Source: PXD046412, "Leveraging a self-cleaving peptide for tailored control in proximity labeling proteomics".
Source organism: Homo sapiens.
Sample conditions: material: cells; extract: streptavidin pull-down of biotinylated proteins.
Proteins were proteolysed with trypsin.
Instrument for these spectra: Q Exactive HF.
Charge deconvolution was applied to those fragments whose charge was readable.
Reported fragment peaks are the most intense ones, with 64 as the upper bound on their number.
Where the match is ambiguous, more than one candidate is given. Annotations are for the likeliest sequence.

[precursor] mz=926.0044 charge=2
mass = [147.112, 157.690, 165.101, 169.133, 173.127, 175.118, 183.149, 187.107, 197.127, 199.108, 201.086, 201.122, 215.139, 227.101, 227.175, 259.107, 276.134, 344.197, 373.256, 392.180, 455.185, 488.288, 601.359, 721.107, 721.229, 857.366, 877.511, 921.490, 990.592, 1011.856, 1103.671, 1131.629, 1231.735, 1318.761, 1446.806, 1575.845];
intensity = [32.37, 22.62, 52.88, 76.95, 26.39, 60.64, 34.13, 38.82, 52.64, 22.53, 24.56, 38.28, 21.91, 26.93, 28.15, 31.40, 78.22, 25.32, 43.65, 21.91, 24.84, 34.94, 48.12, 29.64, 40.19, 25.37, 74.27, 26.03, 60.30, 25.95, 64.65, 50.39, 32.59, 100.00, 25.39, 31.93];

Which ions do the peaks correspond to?
175.118 is y1, 227.175 is internal LL, 259.107 is b2-NH3, 276.134 is b2, 373.256 is y3, 488.288 is y4, 601.359 is y5, 877.511 is y7, 990.592 is y8, 1103.671 is y9, 1231.735 is y10, 1318.761 is y11, 1446.806 is y12, 1575.845 is y13

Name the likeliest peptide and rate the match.
FQEQSQLLYLLDVVR
Match confidence: confident, 99%

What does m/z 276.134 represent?
Peak at m/z 276.134, assigned b2: the first 2 residues (FQ), charge 1+.